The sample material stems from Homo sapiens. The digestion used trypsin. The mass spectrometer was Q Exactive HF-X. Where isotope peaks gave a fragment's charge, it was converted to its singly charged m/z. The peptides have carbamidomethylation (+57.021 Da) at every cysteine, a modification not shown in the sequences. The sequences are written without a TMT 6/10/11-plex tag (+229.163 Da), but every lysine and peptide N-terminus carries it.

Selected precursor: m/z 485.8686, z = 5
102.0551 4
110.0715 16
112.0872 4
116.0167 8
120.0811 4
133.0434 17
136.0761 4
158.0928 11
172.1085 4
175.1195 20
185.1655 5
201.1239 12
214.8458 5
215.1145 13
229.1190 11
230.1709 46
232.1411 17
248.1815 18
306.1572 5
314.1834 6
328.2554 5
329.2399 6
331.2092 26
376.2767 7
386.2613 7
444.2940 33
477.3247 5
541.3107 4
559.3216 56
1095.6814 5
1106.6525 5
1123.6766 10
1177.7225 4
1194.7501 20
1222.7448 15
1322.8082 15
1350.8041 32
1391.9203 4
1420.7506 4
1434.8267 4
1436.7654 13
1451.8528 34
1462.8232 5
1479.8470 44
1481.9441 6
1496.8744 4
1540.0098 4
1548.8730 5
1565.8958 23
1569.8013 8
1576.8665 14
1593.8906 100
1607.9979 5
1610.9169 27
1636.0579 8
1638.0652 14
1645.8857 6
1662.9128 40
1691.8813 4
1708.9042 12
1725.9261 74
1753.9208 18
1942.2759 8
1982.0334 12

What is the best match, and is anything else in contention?
NRHEKVQENCIDLVGR
Estimated confidence: secure, 99%

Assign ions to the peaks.
Imm-E = 102.0551; Imm-H = 110.0715; Imm-R-17 = 112.0872; Imm-C(cam) = 133.0434; y1-17 = 158.0928; y1 = 175.1195; internal ID-28 = 201.1239; y2-17 = 215.1145; internal ID = 229.1190; tag ion = 230.1709; y2 = 232.1411; y3-17 = 314.1834; y3 = 331.2092; y4 = 444.2940; y5-18 = 541.3107; y5 = 559.3216; a5 = 1095.6814; b5-17 = 1106.6525; b5 = 1123.6766; a6 = 1194.7501; b6 = 1222.7448; a7 = 1322.8082; b7 = 1350.8041; a8 = 1451.8528; b8-17 = 1462.8232; b8 = 1479.8470; a9 = 1565.8958; b9-17 = 1576.8665; b9 = 1593.8906; a10 = 1725.9261; b10 = 1753.9208; b12 = 1982.0334

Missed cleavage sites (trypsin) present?
2, after R2 and K5.

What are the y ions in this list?
y1, y2, y3, y4 and y5.

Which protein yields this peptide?
Splicing factor 3B subunit 1 (SF3B1, O75533), residues 1026 to 1041.